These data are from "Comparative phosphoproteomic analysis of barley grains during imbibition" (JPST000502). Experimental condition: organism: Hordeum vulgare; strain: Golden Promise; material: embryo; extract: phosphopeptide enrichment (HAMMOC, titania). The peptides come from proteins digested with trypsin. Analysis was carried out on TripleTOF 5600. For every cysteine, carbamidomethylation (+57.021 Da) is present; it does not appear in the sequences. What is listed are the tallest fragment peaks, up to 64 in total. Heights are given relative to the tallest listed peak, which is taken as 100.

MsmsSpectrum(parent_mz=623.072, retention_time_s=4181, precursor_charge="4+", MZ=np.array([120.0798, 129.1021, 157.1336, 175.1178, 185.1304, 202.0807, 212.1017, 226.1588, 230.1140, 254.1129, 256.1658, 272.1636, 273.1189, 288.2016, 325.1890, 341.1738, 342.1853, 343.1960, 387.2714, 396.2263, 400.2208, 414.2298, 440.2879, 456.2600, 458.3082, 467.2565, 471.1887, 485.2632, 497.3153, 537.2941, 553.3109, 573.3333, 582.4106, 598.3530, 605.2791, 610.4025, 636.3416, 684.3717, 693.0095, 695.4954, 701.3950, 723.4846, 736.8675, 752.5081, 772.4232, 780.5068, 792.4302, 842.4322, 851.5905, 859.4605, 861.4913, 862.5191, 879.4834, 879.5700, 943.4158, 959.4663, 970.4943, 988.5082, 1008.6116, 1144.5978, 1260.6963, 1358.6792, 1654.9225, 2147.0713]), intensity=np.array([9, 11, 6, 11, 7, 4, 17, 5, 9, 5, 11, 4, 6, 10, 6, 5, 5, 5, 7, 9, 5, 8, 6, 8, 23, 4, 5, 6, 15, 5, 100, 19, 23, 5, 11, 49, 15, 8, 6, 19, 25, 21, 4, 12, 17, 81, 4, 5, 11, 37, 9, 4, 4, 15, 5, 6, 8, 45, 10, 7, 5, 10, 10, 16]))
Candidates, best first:
  ASALAALSNAFNPSSKPKT[Phospho]PPPSR [98%]
Modified residues: phosphorylation on T19; Elemental formula: C106H174N31O36P; Matched intensity: 33%; Backbone bonds with an ion: 11 of 23; Order not shown by the fragments: A1-A3, S8-F11, P13-K16, P17-T19, P21-S23
Peak identities: 120.0798: immonium F; 175.1178: y1; 212.1017: b3-18; 230.1140: b3; 256.1658: int. ALA; 273.1189: int. SNA; 325.1890: b4-18; 343.1960: b4; 396.2263: b5-18; 400.2208: int. PSSK; 414.2298: b5; 456.2600: y4; 467.2565: b6-18; 485.2632: b6; 553.3109: y5; 598.3530: b7; 636.3416: y6-98; 736.8675: y13^2; 861.4913: y8-98; 959.4663: y8; 1260.6963: y12-98; 1358.6792: y12; 2147.0713: y20